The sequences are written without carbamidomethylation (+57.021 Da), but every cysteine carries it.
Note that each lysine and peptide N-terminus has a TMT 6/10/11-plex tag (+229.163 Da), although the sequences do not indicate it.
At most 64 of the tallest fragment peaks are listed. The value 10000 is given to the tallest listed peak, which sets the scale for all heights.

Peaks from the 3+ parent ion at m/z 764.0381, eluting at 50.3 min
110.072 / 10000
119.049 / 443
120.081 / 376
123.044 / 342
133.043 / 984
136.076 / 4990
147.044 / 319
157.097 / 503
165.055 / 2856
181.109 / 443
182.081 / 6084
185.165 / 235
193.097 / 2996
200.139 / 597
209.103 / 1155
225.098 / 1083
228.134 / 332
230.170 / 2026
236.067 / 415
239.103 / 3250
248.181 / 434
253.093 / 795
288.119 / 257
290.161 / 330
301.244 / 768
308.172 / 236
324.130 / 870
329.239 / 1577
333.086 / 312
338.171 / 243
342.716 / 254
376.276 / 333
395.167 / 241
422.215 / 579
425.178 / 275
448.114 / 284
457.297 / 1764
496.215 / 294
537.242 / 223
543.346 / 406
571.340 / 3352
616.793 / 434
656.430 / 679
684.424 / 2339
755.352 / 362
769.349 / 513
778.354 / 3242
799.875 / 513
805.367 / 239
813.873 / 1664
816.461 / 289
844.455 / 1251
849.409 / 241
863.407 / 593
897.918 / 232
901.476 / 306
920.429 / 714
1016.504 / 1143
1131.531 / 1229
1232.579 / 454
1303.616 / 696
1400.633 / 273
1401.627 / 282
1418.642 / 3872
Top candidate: VQNLCGDDTADHAVNIVGY
Match confidence: high, 99%
Could also be: none
Molecular formula: C94[13C]4H153N26[15N]O34S; Calculated mass: 2289.0899 Da; Intensity explained: 84%; Backbone bonds with an ion: 18 of 18; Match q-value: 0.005; Protein's organism: Plasmodium falciparum; Order not shown by the fragments: none
Fragment assignments:
110.072	imm H
133.043	imm C(cam)
136.076	imm Y
157.097	internal-VG
181.109	internal-HA-CO
182.081	y1
200.139	internal-NL-CO
209.103	internal-HA
225.098	internal-DH-CO
228.134	internal-NL
230.170	intact tag
239.103	y2
253.093	internal-DH
288.119	internal-DTA
301.244	a1
308.172	internal-HAV
324.130	internal-ADH
329.239	b1
333.086	internal-CGD
338.171	y3
395.167	internal-ADHA
422.215	internal-HAVN
425.178	internal-TADH
448.114	internal-CGDD
457.297	b2
543.346	a3
571.340	b3
656.430	a4
684.424	b4
769.349	b12-H2O++
778.354	b12++
805.367	b13-NH3++
813.873	b13++
816.461	a5
844.455	b5
863.407	b14++
901.476	b6
920.429	b15++
1016.504	b7
1131.531	b8
1232.579	b9
1303.616	b10
1400.633	b11-H2O
1401.627	b11-NH3
1418.642	b11

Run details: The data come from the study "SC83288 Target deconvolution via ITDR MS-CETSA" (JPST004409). Source species: Plasmodium falciparum. Target deconvolution of the antimalarial compound SC83288 in live Plasmodium falciparum using isothermal dose-response mass spectrometry cellular thermal shift assay (ITDR-MS-CETSA). Cells were treated with a 10-point drug concentration range plus DMSO, heated at one of four temperatures (37, 50, 55, 60 °C), and the dose series was multiplexed by TMT labelling and split into 20 high-pH fractions per temperature. Live parasite cells treated with SC83288 dose series or DMSO, heat challenged, soluble proteins digested, TMT labelled (DMSO TMT131, highest dose TMT126), pooled, high-pH reversed-phase fractionated into 20 fractions, analysed on Q Exactive. The sample: run type: fraction series; material: live cells; treatment: SC83288 dose series and vehicle (DMSO); thermal challenge temperature: 37 °C; TMT channels: 10-point SC83288 concentration range and DMSO; fraction: 8. Protein cleavage by trypsin. The mass spectrometer used was Q Exactive, with HCD as the fragmentation method.